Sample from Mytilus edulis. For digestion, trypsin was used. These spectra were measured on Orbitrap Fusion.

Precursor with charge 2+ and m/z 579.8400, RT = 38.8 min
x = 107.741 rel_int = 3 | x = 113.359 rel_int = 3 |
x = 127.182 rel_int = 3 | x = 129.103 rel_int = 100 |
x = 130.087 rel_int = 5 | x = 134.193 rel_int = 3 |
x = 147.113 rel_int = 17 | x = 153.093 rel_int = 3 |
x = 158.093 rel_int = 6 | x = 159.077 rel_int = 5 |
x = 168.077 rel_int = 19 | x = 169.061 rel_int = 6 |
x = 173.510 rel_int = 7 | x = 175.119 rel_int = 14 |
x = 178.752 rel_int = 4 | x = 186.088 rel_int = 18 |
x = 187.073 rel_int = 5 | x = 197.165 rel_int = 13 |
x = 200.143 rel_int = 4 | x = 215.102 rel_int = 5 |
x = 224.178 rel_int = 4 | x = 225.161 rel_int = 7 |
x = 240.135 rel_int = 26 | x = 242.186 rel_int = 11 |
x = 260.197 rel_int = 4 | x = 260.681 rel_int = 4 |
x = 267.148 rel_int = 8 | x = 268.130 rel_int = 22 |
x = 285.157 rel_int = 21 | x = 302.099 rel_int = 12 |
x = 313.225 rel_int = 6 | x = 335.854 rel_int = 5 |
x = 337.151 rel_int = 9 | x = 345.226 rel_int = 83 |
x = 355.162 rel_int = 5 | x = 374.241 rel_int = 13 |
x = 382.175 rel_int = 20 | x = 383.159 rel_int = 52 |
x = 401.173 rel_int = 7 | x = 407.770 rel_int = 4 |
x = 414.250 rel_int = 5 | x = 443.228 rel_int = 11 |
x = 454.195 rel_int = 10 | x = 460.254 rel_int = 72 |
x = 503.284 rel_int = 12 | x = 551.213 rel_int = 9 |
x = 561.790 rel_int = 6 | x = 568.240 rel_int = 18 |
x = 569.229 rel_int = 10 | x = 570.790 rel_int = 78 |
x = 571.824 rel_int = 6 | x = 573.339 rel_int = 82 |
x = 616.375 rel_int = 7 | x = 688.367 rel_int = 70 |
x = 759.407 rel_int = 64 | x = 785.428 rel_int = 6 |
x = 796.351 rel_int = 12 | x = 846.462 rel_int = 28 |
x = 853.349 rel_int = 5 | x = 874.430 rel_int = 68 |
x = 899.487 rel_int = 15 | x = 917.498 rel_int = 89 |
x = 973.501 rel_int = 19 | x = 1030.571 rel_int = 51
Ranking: {"KLASE[Methyl]LENLK": "good"}
Mass error: -0.1 ppm; Share of listed intensity explained: 28%; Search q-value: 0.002; Precursor neutral mass: 1157.665 Da; Residues whose order the peaks leave open: S4-E5
Ions assigned:
- y_1-18, 129.103
- y_1-17, 130.087
- y_1, 147.113
- b_2-18, 224.178
- b_2-17, 225.161
- b_2, 242.186
- y_2, 260.197
- b_3, 313.225
- y_3, 374.241
- y_4, 503.284
- y_5, 616.375
- y_7, 846.462
- b_8, 899.487
- y_8, 917.498
- y_9, 1030.571